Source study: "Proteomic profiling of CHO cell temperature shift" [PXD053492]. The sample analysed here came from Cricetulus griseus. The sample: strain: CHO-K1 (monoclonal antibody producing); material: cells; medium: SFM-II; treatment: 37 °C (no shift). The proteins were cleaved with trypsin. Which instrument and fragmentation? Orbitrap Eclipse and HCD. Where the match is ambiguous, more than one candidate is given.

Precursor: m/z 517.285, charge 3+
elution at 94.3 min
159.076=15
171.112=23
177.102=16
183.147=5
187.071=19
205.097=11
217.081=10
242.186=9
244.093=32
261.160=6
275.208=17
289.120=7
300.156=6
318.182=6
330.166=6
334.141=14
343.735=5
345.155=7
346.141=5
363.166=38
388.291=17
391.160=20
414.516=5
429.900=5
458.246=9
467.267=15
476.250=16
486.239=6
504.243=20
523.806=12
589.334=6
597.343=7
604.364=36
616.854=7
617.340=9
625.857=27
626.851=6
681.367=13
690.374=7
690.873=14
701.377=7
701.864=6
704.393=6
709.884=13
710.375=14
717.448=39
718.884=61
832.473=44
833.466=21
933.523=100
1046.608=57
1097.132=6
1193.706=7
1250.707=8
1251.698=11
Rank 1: IGEGFLTDLSELKK, very high, 99%
PTMs: none
Formula: C70H116N16O23
Monoisotopic mass: 1548.8399 Da
Bond coverage: 11 of 13
Measured neutral mass: 1548.833 Da
Identified fragments: 275.208 y2, 388.291 y3, 604.364 y5, 717.448 y6, 832.473 y7, 933.523 y8, 467.267 y8++, 1046.608 y9, 523.806 y9++, 597.343 y10++, 1250.707 y11, 625.857 y11++, 690.374 y12++, 718.884 y13++, 171.112 b2, 300.156 b3, 504.243 b5, 616.854 y11-H2O++, 681.367 y12-H2O++, 709.884 y13-H2O++, 710.375 y13-NH3++, 486.239 b5-H2O, 476.250 a5, 159.076 internal GE-CO, 177.102 internal GF-CO, 187.071 internal GE, 205.097 internal GF, 217.081 internal TD, 242.186 internal LK, 244.093 internal GEG, 261.160 internal FL, 318.182 internal GFL, 330.166 internal LTD, 334.141 internal EGF, 391.160 internal GEGF